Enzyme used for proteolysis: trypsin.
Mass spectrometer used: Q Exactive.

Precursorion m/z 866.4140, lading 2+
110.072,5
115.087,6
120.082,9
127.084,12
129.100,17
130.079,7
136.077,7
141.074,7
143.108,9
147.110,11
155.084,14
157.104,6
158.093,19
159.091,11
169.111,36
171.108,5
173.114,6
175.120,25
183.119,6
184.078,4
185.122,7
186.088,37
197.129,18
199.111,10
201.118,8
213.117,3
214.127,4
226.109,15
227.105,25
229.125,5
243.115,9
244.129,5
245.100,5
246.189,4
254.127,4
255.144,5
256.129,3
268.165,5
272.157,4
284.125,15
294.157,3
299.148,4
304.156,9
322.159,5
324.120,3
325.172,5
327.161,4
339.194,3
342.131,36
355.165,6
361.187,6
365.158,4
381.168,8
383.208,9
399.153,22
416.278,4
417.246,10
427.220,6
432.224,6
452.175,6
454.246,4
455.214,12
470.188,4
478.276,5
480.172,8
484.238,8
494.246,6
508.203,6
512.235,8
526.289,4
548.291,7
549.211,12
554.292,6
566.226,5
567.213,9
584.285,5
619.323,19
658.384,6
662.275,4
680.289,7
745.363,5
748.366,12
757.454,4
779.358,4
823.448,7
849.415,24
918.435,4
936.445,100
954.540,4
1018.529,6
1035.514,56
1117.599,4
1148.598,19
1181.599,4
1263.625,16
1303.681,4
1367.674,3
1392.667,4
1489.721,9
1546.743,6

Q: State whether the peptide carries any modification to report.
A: No reportable modification.

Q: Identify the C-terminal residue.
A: R (arginine).

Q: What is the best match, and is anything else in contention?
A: NAGPEDLVSTEAMLER, probability 0.99

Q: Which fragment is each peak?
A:
- y1 +R, 175.120
- y3 +LE, 417.246
- y4 +M, 548.291
- y5 +A, 619.323
- y6 +E, 748.366
- y7 +T, 849.415
- y8 +S, 936.445
- y9 +V, 1035.514
- y10 +L, 1148.598
- y11 +D, 1263.625
- y12 +E, 1392.667
- y13 +P, 1489.721
- y13++, 745.363
- y14 +G, 1546.743
- b2 +NA, 186.088
- y8-H2O, 918.435
- b5-NH3, 452.175
- b6-H2O, 566.226
- b7-NH3, 680.289
- b8-NH3, 779.358
- a2, 158.093
- internal-PE, 227.105
- internal-GPE, 284.125
- internal-PED-H2O, 324.120
- internal-PED, 342.131
- internal-GPED, 399.153
- internal-PEDL, 455.214

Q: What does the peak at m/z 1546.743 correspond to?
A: The peak at m/z 1546.743 is the ion y14, which here means the last 14 residues (GPEDLVSTEAMLER), charge 1+.

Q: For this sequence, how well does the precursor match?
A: The calculated m/z equals 866.4145; accordingly, the error equals -0.6 ppm.